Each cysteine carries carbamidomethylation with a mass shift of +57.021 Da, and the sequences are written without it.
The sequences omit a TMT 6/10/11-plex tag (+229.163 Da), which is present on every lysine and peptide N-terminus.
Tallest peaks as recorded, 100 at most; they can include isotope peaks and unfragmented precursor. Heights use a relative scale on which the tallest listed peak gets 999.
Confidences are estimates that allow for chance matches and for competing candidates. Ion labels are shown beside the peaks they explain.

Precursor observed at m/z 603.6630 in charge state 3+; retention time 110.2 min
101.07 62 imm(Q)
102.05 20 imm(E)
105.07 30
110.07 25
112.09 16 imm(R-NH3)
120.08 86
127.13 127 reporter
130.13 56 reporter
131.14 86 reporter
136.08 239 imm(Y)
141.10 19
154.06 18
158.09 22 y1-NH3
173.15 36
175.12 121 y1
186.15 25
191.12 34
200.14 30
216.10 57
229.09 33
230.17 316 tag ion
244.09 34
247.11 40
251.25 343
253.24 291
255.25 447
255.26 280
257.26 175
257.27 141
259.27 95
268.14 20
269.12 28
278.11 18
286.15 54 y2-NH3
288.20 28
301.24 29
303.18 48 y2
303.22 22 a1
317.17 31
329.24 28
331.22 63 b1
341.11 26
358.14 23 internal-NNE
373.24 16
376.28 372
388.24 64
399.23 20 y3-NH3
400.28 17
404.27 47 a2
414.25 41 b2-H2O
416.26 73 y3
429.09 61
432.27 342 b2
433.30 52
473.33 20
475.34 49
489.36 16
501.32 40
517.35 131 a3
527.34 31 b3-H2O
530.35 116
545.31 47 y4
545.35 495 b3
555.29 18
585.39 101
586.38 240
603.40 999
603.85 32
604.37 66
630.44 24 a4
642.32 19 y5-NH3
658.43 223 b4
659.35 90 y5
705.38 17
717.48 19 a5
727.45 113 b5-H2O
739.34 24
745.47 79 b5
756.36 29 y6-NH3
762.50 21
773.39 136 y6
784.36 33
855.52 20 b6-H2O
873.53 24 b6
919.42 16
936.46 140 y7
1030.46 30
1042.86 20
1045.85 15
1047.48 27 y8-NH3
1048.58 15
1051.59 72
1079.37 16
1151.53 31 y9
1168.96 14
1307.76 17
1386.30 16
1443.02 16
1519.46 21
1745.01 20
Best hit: TTLLSQYNNELQR, 0.99
Modifications: only the fixed ones; Error: +2.2 ppm; Matched intensity: 41%; Bonds covered: 12 of 12; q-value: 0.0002; Protein's organism: Cyprinodon variegatus; Order not shown by the fragments: none

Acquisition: Biological source: Cyprinodon variegatus. Digestion protease: trypsin. The instrument in this experiment was LTQ Orbitrap Elite.